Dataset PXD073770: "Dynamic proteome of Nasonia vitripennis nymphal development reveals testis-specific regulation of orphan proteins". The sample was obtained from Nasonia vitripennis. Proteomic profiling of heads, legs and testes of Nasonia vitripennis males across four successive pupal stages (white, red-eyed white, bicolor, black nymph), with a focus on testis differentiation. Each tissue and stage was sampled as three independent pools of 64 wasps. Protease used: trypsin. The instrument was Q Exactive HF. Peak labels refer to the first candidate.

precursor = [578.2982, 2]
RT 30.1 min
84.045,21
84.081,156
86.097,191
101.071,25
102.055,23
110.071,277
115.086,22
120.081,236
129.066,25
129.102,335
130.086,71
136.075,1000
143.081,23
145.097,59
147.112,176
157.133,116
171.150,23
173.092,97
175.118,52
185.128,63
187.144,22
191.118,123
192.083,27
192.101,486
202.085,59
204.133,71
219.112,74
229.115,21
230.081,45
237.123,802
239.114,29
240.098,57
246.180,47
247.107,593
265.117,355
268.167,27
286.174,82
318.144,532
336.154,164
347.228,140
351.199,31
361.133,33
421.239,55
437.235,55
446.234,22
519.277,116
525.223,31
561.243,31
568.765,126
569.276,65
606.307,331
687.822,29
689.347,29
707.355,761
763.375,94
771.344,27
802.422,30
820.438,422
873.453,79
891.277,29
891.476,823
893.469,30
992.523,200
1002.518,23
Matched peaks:
Imm-K-NH3 84.081
Imm-L/I 86.097
y1-H2O+ 129.102
y1-NH3+ 130.086
Imm-Y 136.075
internal TA-CO 145.097
y1+ 147.112
internal AL-CO 157.133
internal TA 173.092
internal AL 185.128
a2+ 237.123
y2+ 246.180
b2-H2O+ 247.107
b2+ 265.117
internal TAL-H2O 268.167
internal TAL 286.174
b3-H2O+ 318.144
b3+ 336.154
y3+ 347.228
internal TSGD 361.133
y9-H2O++ 437.235
y5+ 519.277
y6+ 606.307
y7-H2O+ 689.347
y7+ 707.355
y8-H2O+ 802.422
y8+ 820.438
y9+ 891.476
y10+ 992.523
Peptide candidates:
- YTALTSGDTVK	secure
Chemical formula: C50H82N12O19
Explained intensity: 76%
Bonds covered: 9 of 10
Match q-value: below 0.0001
Protein: Bifunctional glutamate/proline--tRNA ligase (A0A7M7QFY7)
Measured neutral mass: 1154.582 Da